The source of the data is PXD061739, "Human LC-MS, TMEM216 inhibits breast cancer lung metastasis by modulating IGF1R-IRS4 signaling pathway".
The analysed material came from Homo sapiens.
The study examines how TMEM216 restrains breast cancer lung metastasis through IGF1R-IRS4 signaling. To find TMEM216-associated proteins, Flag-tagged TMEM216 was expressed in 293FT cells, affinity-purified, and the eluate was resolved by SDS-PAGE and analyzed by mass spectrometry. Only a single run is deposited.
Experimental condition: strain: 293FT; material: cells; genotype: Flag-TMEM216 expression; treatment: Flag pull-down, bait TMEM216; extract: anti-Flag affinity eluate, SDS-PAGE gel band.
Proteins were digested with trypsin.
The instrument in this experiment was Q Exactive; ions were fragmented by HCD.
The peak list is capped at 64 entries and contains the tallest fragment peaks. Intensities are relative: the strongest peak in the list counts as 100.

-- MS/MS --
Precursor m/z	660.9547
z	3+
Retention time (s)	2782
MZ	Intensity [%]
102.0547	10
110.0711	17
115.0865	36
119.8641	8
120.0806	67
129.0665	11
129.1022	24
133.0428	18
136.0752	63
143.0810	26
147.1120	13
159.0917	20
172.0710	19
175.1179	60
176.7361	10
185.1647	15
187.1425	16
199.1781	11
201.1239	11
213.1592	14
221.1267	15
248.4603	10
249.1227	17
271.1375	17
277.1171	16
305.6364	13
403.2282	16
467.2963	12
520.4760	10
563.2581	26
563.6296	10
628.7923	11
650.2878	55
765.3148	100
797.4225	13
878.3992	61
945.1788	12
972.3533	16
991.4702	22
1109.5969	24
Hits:
#1 AAFEC(+57.02)M(+15.99)YTLLDSC(+57.02)LDR (almost certain, 99%)
Calculated mass: 1979.8427 Da
Precursor mass error: -0.2 ppm
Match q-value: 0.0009
Protein: Cullin-associated NEDD8-dissociated protein 1 (CAND1, Q86VP6)
Position in protein: 1084-1099
Neutral mass: 1979.842 Da
Labelled peaks:
ion	m/z
y6	765.3148
F immonium	120.0806
Y immonium	136.0752
y7	878.3992
y1	175.1179
y5	650.2878
a2	115.0865
y4	563.2581
b2	143.0810
C(cam) immonium	133.0428
int FE-CO	249.1227
b8-H2O	972.3533
int FE	277.1171
y3	403.2282
E immonium	102.0547